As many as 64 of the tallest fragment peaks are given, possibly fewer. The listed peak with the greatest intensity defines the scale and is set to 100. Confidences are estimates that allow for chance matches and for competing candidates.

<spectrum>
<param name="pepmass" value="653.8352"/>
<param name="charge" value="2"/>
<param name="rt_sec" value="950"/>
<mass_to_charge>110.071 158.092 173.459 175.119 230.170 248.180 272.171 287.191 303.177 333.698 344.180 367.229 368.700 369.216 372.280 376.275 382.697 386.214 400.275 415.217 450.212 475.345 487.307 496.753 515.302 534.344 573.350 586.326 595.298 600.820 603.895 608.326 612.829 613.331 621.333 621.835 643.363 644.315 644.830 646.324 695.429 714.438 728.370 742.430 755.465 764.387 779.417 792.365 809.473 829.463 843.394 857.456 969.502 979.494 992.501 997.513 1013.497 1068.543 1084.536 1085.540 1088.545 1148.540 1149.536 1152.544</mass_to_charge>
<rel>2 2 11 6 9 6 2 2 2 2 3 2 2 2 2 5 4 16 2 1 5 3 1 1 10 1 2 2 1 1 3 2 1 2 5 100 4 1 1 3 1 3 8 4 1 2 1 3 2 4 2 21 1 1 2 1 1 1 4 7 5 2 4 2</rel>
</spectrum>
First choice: (tmt)-GLDGAVDM(ox)GAR (confidence 0.99)
Mods: a TMT 6/10/11-plex tag on the N-terminus and oxidation on M8
Monoisotopic mass: 1305.6550 Da
Precursor mass error: +0.7 ppm
Bond coverage: 8 of 10
Neutral mass: 1305.656 Da
Order not fixed by the main ion series: G4-A5, G9-A10
Assigned peaks: 175.119 y1, 303.177 y3, 450.212 y4, 792.365 y8, 287.191 b1, 400.275 b2, 515.302 b3, 643.363 b5, 742.430 b6, 857.456 b7, 158.092 y1-NH3, 386.214 y4-CH4SO, 728.370 y8-CH4SO, 843.394 y9-CH4SO, 997.513 b9-CH4SO, 372.280 a2, 487.307 a3, 714.438 a6, 829.463 a7, 621.835 precursor-CH4SO^2, 644.830 precursor-H2O^2, 230.170 tag ion

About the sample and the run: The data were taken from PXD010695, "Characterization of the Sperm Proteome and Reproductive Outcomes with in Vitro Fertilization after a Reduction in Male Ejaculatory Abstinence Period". Source species: Homo sapiens. The sample: material: sperm from semen; clinical group: normal. The digesting enzyme was trypsin. Instrument: Orbitrap Fusion, HCD.